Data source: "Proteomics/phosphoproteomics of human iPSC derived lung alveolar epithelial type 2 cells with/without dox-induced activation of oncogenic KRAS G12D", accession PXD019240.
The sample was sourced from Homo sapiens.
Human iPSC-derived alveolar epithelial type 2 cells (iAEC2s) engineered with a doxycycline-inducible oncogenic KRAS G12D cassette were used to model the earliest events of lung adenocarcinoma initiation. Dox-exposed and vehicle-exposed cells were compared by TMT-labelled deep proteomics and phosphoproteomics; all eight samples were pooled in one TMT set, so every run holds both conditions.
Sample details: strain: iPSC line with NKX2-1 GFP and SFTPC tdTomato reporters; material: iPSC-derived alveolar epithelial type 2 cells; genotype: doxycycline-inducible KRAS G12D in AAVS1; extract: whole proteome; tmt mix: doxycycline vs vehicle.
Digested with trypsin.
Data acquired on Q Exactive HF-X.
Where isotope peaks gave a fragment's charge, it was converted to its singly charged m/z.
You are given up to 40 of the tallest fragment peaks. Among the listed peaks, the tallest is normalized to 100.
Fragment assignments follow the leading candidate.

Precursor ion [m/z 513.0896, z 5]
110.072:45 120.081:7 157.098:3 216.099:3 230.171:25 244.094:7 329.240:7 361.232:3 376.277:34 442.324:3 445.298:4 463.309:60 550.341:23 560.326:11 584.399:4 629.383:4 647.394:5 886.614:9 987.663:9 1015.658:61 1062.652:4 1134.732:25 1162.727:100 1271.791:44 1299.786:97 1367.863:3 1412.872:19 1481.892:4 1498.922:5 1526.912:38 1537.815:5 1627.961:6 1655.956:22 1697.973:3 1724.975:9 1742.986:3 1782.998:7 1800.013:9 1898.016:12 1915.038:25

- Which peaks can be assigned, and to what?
  y1 +K[+229.1629] (376.277), y2 +S (463.309), y3 +S (550.341), y4 +P (647.394), b1 +[+229.1629]-V (329.240), b2 +L (442.324), b4 +SK[+229.1629] (886.614), b5 +E (1015.658), b6 +F (1162.727), b7 +H (1299.786), b8 +L (1412.872), b9 +N (1526.912), b10 +E (1655.956), b11 +S (1742.986), b12 +G (1800.013), b13 +D (1915.038), y2-H2O (445.298), y4-H2O (629.383), b11-H2O (1724.975), b12-NH3 (1782.998), b13-NH3 (1898.016), a5 (987.663), a6 (1134.732), a7 (1271.791), a9 (1498.922), a10 (1627.961), internal-NE-CO (216.099), internal-NE (244.094), imm H (110.072), imm F (120.081), cleaved tag (230.171)

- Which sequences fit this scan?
  [+229.1629]-VLSK[+229.1629]EFHLNESGDPSSK[+229.1629]
How sure: 0.99

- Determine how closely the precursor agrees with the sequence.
  The deviation from the calculated m/z of 513.0894 is +0.4 ppm.

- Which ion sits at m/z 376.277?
  The annotation at m/z 376.277 is y1, which stands for the last residue (K), charge 1+.

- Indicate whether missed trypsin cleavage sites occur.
  1 skipped, after K4.

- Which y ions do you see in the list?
  y1, y2, y3 and y4.